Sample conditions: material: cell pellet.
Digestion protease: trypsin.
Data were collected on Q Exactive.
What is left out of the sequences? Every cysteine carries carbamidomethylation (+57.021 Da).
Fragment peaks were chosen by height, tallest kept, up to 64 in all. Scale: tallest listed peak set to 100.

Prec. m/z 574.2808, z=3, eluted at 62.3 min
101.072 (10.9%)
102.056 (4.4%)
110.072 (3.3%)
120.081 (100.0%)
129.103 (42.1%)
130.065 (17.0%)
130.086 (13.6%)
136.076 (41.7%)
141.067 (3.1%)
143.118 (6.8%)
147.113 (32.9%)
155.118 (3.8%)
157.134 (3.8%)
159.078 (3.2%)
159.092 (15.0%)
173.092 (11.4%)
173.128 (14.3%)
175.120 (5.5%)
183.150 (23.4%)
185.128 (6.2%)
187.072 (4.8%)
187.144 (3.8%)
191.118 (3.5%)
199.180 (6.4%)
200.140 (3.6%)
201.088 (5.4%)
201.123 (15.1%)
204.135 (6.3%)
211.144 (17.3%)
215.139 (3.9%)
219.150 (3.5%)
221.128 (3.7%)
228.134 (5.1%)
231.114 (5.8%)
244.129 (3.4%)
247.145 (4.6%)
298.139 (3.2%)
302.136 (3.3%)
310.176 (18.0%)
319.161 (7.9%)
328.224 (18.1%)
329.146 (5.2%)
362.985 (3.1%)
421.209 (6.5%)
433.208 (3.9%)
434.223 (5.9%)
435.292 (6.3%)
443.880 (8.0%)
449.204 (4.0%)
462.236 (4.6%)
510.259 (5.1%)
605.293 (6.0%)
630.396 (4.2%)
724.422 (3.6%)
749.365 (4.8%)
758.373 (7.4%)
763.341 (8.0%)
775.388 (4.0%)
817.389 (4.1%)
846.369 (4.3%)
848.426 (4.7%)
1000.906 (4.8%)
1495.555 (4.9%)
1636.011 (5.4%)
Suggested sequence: KAFDWDTVFTAEYK
P(correct): 99%
Competing matches: none
Theoretical neutral mass: 1719.8144 Da
Matched intensity: 58%
Bonds covered: 7 of 13
Source protein: Major surface protein (HMPREF9195_00983, A0AA87NTL4)
Measured neutral mass: 1719.821 Da
Residues whose order the peaks leave open: K1-A2, F3-D4, W5-D6, T7-V8, F9-T10, A11-E12
Peak identities:
101.072 (10.9%) "unknown"
102.056 (4.4%) "E immonium"
110.072 (3.3%) "unknown"
120.081 (100.0%) "F immonium"
129.103 (42.1%) "y_1-18"
130.065 (17.0%) "unknown"
130.086 (13.6%) "y_1-17"
136.076 (41.7%) "Y immonium"
141.067 (3.1%) "unknown"
143.118 (6.8%) "unknown"
147.113 (32.9%) "y_1"
155.118 (3.8%) "unknown"
157.134 (3.8%) "unknown"
159.078 (3.2%) "unknown"
159.092 (15.0%) "W immonium"
173.092 (11.4%) "internal TA"
173.128 (14.3%) "internal TV-28"
175.120 (5.5%) "unknown"
183.150 (23.4%) "unknown"
185.128 (6.2%) "unknown"
187.072 (4.8%) "unknown"
187.144 (3.8%) "unknown"
191.118 (3.5%) "unknown"
199.180 (6.4%) "unknown"
200.140 (3.6%) "b_2"
201.088 (5.4%) "internal AE"
201.123 (15.1%) "internal TV"
204.135 (6.3%) "unknown"
211.144 (17.3%) "unknown"
215.139 (3.9%) "unknown"
219.150 (3.5%) "internal VF-28"
221.128 (3.7%) "unknown"
228.134 (5.1%) "unknown"
231.114 (5.8%) "unknown"
244.129 (3.4%) "unknown"
247.145 (4.6%) "internal VF"
298.139 (3.2%) "unknown"
302.136 (3.3%) "internal TAE"
310.176 (18.0%) "y_2"
319.161 (7.9%) "unknown"
328.224 (18.1%) "unknown"
329.146 (5.2%) "unknown"
362.985 (3.1%) "unknown"
421.209 (6.5%) "y_3-18"
433.208 (3.9%) "unknown"
434.223 (5.9%) "unknown"
435.292 (6.3%) "unknown"
443.880 (8.0%) "unknown"
449.204 (4.0%) "internal FTAE"
462.236 (4.6%) "b_4"
510.259 (5.1%) "y_4"
605.293 (6.0%) "unknown"
630.396 (4.2%) "unknown"
724.422 (3.6%) "unknown"
749.365 (4.8%) "unknown"
758.373 (7.4%) "y_6"
763.341 (8.0%) "b_6"
775.388 (4.0%) "unknown"
817.389 (4.1%) "unknown"
846.369 (4.3%) "unknown"
848.426 (4.7%) "unknown"
1000.906 (4.8%) "unknown"
1495.555 (4.9%) "unknown"
1636.011 (5.4%) "unknown"